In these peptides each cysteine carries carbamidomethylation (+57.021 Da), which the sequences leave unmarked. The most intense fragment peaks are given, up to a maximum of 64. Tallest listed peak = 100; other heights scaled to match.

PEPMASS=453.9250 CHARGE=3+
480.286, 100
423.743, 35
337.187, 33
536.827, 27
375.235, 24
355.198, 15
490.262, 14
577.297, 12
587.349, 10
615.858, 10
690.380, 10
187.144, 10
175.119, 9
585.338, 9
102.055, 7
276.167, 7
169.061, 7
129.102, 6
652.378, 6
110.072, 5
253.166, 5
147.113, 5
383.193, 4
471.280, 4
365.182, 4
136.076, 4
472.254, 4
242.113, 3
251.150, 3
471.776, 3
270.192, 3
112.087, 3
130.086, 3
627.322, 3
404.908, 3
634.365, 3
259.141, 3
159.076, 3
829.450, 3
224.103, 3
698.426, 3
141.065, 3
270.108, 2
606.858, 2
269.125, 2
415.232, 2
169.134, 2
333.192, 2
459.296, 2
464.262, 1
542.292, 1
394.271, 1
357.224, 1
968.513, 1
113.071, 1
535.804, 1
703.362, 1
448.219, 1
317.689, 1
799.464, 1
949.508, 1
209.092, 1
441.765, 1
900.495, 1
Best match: EGTIIRLSDVTR
P(correct): 99%
Could also be: none
PTMs: none
Bonds covered: 11 of 11
From protein: RNA-binding protein 33 (RBM33, Q96EV2)
Measured neutral mass: 1358.753 Da
Peak identities: 102.055 (a1); 112.087 (imm R-NH3); 159.076 (a2); 169.061 (b2-H2O); 175.119 (y1); 259.141 (y2-NH3); 270.108 (b3-H2O); 270.192 (internal IR); 276.167 (y2); 357.224 (y3-H2O); 375.235 (y3); 383.193 (b4-H2O); 415.232 (y7-NH3²⁺); 423.743 (y7²⁺); 471.280 (y8-H2O²⁺); 471.776 (y8-NH3²⁺); 472.254 (y4-H2O); 480.286 (y8²⁺); 490.262 (y4); 536.827 (y9²⁺); 577.297 (y5); 587.349 (y10²⁺); 606.858 (y11-H2O²⁺); 615.858 (y11²⁺); 652.378 (b6-H2O); 690.380 (y6); 829.450 (y7-NH3); 968.513 (b9-NH3)

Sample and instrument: The sample was prepared from Homo sapiens. Sample details: strain: U2OS; extract: His10-SUMO-2 conjugate purification (denaturing). Proteolysis: trypsin. Frag. method: HCD.